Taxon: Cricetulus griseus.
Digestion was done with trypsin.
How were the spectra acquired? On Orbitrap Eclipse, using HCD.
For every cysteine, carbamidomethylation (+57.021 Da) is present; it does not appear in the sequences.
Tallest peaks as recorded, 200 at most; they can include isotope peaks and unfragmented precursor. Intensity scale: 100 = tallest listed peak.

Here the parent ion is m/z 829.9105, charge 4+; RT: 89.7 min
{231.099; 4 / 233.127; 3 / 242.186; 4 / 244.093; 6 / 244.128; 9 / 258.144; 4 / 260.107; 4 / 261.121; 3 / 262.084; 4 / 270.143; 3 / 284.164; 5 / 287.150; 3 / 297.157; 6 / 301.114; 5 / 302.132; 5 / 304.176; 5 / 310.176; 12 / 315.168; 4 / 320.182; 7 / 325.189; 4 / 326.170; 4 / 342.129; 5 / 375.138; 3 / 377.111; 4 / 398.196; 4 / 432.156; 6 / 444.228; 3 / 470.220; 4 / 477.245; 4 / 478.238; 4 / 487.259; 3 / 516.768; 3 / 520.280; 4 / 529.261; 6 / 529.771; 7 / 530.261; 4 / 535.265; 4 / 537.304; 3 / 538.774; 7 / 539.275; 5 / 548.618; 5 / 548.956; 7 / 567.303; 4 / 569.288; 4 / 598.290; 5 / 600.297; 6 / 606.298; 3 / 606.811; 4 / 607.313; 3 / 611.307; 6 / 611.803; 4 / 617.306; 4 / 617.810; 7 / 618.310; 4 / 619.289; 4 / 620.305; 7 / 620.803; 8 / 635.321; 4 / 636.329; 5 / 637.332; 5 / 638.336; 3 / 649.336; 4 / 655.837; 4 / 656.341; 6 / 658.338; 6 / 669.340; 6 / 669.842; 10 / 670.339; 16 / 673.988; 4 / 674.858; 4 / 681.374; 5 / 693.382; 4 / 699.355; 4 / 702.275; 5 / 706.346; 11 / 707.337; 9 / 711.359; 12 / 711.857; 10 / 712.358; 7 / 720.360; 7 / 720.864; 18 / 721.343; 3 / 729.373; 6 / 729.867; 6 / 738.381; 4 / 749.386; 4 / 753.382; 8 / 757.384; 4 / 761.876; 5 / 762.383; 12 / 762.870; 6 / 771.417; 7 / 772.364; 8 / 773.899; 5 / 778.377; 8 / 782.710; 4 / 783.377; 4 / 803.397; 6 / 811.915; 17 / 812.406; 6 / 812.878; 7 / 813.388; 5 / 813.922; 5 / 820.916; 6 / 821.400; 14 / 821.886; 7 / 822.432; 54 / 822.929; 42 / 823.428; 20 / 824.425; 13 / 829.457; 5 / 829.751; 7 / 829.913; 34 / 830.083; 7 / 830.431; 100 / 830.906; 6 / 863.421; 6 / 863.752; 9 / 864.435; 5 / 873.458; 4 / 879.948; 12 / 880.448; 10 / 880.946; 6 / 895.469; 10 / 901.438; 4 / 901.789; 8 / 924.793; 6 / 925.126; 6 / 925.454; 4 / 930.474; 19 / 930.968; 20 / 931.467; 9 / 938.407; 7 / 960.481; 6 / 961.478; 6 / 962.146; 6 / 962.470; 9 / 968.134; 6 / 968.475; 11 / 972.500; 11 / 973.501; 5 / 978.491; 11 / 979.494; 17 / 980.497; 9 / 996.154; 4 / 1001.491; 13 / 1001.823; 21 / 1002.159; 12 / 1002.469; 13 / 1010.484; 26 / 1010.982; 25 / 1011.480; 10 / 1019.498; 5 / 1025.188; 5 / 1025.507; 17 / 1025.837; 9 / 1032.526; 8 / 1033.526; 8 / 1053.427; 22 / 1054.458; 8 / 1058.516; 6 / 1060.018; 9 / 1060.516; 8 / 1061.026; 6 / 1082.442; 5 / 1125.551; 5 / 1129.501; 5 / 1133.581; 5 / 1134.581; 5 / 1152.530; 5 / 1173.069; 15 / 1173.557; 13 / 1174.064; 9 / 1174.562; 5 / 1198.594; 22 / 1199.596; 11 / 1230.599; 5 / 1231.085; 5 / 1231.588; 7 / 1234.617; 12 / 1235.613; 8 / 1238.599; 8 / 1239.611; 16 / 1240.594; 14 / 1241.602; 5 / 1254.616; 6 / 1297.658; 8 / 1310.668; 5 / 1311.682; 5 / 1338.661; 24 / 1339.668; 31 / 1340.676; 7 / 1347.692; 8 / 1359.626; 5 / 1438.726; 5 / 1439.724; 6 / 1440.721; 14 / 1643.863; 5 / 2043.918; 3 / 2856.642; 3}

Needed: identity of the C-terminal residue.
Lysine (K).

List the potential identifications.
GSVATEALKDPEVCTDPAQLTTHAMGVNIYK, secure, 99%

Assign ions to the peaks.
310.18: y2, 537.30: y4, 693.38: y6, 895.47: y8, 1032.53: y9, 516.77: y9++, 1133.58: y10, 1234.62: y11, 617.81: y11++, 1347.69: y12, 738.38: y13++, 773.90: y14++, 1643.86: y15, 822.43: y15++, 548.62: y15+++, 879.95: y16++, 930.47: y17++, 1010.48: y18++, 673.99: y18+++, 1060.02: y19++, 1173.07: y21++, 1230.60: y22++, 863.42: y23+++, 924.79: y25+++, 1001.49: y27+++, 1025.19: y28+++, 244.13: b3, 315.17: b4, 729.37: b8, 972.50: b10, 1198.59: b12, 1297.66: b13, 649.34: b13++, 520.28: y4-NH3, 813.92: y15-NH3++, 297.16: b4-H2O, 398.20: b5-H2O, 598.29: b7-H2O, 711.36: b8-H2O, 478.24: b10-NH3++, 1238.60: b24-NH3++, 829.91: prec++++, 258.14: int(SVA), 260.11: int(AMG), 302.13: int(ATE), 326.17: int(PEV), 342.13: int(DPE), 377.11: int(CTD), 702.28: int(PEVCTD), 548.96: y15+++ isotope, 618.31: y11++ isotope, 712.36: b8-H2O isotope, 822.93: y15++ isotope, 823.43: y15++ 2nd isotope, 863.75: y23+++ isotope, 880.45: y16++ isotope, 880.95: y16++ 2nd isotope, 925.13: y25+++ isotope, 925.45: y25+++ 2nd isotope, 930.97: y17++ isotope, 931.47: y17++ 2nd isotope, 973.50: b10 isotope, 1001.82: y27+++ isotope, 1002.16: y27+++ 2nd isotope, 1010.98: y18++ isotope, 1011.48: y18++ 2nd isotope, 1033.53: y9 isotope, 1060.52: y19++ isotope, 1061.03: y19++ 2nd isotope, 1134.58: y10 isotope, 1199.60: b12 isotope, 1235.61: y11 isotope
Probably co-isolated: NADMSEDMQQDAVDCATQAMEK, charge 3, m/z 829.99; its peaks: 301.11: b3, 432.16: b4, 707.34: y6, 778.38: y7, 938.41: y8, 1053.43: y9